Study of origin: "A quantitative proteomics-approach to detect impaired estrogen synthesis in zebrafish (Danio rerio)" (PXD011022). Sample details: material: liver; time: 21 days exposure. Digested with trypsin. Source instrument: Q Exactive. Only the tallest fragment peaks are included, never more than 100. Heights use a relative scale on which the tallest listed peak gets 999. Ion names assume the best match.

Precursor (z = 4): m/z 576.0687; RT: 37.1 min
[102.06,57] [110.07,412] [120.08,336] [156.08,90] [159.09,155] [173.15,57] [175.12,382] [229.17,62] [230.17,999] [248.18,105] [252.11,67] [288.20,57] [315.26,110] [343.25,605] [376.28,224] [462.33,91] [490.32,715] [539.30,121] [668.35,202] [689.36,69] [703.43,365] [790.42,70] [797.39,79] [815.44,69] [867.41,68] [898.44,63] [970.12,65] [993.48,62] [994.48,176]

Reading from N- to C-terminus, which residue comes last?
R (arginine).

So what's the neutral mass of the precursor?
Neutral mass = 4 × (m/z − 1.00728) = 2300.246 Da.

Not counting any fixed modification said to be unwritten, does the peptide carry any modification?
Yes, it has a TMT 6/10/11-plex tag on the N-terminus and a TMT 6/10/11-plex tag on K7.

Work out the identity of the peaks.
y1 175.12, y2 288.20, y4 539.30, y5 668.35, y6 797.39, y7 898.44, b1 343.25, b2 490.32, b5 703.43, a1 315.26, a2 462.33, int. NH 252.11, int. K[TMT6plex]DDT 689.36, immonium E 102.06, immonium H 110.07, immonium F 120.08, tag ion 230.17

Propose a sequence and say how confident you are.
* [TMT6plex]-IFVGGIK[TMT6plex]DDTEENHLR 0.99